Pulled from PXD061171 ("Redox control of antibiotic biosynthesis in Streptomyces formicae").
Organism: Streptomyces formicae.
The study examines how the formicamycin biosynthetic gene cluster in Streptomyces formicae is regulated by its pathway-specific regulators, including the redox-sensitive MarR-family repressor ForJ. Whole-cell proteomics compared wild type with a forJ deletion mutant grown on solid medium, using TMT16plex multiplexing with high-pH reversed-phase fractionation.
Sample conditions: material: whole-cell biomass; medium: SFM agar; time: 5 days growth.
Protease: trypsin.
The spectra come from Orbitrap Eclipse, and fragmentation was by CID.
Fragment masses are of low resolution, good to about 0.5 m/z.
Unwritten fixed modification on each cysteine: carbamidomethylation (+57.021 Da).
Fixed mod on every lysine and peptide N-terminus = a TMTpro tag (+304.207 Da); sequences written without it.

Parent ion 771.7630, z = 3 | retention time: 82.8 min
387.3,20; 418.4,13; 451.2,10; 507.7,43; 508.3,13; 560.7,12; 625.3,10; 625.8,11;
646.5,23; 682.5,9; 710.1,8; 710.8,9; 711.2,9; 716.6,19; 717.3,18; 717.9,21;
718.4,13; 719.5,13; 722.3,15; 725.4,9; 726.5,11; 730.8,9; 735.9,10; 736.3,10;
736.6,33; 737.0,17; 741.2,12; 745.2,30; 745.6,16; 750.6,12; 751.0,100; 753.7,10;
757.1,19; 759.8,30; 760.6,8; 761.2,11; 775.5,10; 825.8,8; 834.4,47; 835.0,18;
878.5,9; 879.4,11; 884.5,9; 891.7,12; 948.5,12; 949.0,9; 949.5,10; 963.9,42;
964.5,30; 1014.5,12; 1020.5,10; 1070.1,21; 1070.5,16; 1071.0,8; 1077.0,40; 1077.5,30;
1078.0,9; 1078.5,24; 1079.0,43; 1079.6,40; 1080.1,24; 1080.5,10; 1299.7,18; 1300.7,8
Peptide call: LLDEPAAGLDLGGREDLVR (99%)
Calculated monoisotopic mass: 2312.2661 Da
Precursor mass error: +0.5 ppm
Explained intensity: 25%
Bonds covered: 7 of 18
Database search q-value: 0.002
Taxon: Streptomyces formicae
Measured neutral mass: 2312.267 Da
Specificity: one end was not made by the enzyme
Order not fixed by the main ion series: L2-D3, P5-D10, L11-D16
Fragment assignments: 387.3 -> y3 | 418.4 -> b1 | 507.7 -> y9^2+ | 646.5 -> b3 | 726.5 -> b12-H2O^2+ | 775.5 -> b4 | 834.4 -> y16^2+ | 884.5 -> y8-NH3 | 948.5 -> y18^2+ | 963.9 -> b16^2+ | 1014.5 -> y9 or b7 | 1020.5 -> b17^2+ | 1070.1 -> b18^2+ | 1299.7 -> y12 or b10